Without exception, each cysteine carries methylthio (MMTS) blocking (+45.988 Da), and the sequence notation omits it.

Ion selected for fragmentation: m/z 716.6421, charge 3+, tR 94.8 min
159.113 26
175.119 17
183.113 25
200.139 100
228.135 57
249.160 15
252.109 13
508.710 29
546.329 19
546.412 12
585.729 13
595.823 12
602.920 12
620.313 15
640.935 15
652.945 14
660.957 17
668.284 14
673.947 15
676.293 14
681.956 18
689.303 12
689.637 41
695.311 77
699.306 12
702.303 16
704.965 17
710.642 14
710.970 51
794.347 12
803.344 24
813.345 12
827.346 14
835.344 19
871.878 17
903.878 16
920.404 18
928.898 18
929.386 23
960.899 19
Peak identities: none made
Likeliest peptide: no peptide assigned

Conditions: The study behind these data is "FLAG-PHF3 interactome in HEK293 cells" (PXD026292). Species sampled: Homo sapiens. Conditions of this sample: strain: HEK293T; material: cells (anti-FLAG immunoprecipitate); time: 48 h after transfection. Protein digestion was performed with trypsin. Instrument: Q Exactive, HCD.